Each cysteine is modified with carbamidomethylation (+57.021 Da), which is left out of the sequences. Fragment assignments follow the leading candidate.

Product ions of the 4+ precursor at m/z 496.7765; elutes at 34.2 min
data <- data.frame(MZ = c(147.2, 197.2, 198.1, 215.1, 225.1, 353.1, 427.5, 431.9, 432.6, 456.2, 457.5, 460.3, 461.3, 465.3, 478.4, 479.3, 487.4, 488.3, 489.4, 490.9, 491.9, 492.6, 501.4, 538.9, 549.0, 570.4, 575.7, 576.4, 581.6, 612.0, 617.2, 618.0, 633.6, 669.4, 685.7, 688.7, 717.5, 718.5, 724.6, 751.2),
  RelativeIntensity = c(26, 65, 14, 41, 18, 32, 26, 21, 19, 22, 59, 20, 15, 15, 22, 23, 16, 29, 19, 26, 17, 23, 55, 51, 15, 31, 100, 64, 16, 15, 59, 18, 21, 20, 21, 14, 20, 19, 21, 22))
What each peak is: 147.2 y1 | 460.3 y4 | 717.5 y7 | 617.2 y12++ | 685.7 y13++ | 457.5 y13+++ | 751.2 y14++ | 538.9 y15+++ | 581.6 y16+++ | 575.7 b16+++ | 225.1 b2-H2O | 215.1 a2 | 456.2 y9++ or a4
Possible sequences:
1) EIQIMHHLAGHGSIVTIK: confident, 99%
Chemical formula: C88H146N26O24S | Theoretical neutral mass: 1983.0724 Da | Precursor mass error: +2.3 ppm | Explained intensity: 41% | Cleavages seen: 9 of 17 | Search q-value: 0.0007 | Measured neutral mass: 1983.077 Da | Order not fixed by the main ion series: E1-I2, H7-H11, G12-I14, V15-T16

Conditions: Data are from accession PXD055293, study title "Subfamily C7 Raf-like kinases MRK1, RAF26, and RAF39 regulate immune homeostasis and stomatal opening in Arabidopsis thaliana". Organism: Arabidopsis thaliana. Sample conditions: extract: anti-GFP immunoprecipitation. The proteins were cleaved with trypsin. Instrument of acquisition: Orbitrap Fusion. Fragment m/z values are accurate only to about 0.5.